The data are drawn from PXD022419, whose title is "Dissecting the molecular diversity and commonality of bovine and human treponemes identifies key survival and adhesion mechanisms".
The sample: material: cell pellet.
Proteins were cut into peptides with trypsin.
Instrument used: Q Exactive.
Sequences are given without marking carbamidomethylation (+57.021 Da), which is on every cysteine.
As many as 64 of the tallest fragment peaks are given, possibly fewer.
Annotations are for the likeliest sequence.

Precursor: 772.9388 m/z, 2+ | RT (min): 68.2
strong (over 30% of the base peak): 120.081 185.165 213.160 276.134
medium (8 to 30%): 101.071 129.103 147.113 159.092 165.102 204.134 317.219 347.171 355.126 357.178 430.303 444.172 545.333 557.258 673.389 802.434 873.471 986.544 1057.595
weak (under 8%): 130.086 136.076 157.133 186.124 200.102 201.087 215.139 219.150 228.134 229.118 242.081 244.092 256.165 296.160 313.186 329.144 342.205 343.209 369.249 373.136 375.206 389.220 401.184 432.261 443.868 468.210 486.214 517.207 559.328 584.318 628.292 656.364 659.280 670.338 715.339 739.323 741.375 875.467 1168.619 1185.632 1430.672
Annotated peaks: 101.071 is immonium Q | 120.081 is immonium F | 129.103 is y1-18 | 130.086 is y1-17 | 147.113 is y1 | 185.165 is a2 | 186.124 is y2-18 | 200.102 is int QA | 201.087 is int AE | 204.134 is y2 | 213.160 is b2 | 229.118 is int DL | 244.092 is int QD | 256.165 is int ALA | 276.134 is int FQ | 313.186 is int QAL | 317.219 is y3 | 329.144 is int AEQ | 342.205 is int DLL | 347.171 is int FQA | 355.126 is int EQD-18 | 357.178 is int QDL | 373.136 is int EQD | 375.206 is int VFQ | 430.303 is y4 | 444.172 is int AEQD | 545.333 is y5 | 559.328 is b5 | 584.318 is y11-18^2 | 656.364 is y6-17 | 673.389 is y6 | 802.434 is y7 | 873.471 is y8 | 986.544 is y9 | 1057.595 is y10 | 1168.619 is y11-17
Likeliest peptide: LVFQALAEQDLLGK - 0.99
Modified residues: none
Calculated monoisotopic mass: 1543.8610 Da
Error: +1.3 ppm
Matched intensity: 80%
Backbone bonds with an ion: 11 of 13
Measured neutral mass: 1543.863 Da